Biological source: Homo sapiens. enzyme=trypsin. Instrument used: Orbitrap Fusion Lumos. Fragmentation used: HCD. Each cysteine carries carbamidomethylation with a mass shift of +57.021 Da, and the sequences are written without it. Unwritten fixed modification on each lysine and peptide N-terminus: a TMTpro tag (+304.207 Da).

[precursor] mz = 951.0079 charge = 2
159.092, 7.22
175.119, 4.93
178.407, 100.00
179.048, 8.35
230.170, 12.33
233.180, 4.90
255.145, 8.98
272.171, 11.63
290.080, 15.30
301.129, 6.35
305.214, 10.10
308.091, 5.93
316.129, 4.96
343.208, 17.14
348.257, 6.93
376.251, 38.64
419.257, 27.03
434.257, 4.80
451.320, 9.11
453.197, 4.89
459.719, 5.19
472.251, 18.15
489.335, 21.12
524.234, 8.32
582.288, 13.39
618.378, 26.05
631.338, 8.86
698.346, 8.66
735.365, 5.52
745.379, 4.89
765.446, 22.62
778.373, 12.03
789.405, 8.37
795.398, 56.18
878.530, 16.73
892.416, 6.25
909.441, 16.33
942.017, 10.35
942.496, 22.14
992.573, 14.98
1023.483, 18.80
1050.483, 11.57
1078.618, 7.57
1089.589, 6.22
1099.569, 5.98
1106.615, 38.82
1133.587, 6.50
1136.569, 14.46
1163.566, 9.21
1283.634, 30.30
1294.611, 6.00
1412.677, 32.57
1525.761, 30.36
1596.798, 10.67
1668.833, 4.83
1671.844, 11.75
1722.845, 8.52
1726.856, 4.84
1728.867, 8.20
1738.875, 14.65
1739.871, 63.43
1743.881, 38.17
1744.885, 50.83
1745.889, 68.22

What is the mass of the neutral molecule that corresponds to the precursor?
Taking the proton mass 1.00728 off the m/z and then multiplying by 2 gives 1900.001 Da.

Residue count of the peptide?
Peptide length = 14 residues.

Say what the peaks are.
y1 (175.12); y2 (272.17); y3 (343.21); y4 (472.25); y6 (698.35); y7 (795.40); y8 (909.44); y9 (1023.48); y10 (1136.57); y11 (1283.63); y12 (1412.68); y13 (1525.76); b1 (376.25); b2 (489.34); b3 (618.38); b4 (765.45); b5 (878.53); b6 (992.57); b7 (1106.62); y2-NH3 (255.15); y7-NH3 (778.37); y8-NH3 (892.42); b7-NH3 (1089.59); a1 (348.26); a7 (1078.62); parent-NH3(2+) (942.50); int. PPEE (453.20); int. PPEEA (524.23); cleaved tag (305.21)

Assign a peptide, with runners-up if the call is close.
AIEFLNNPPEEAPR, probability 0.99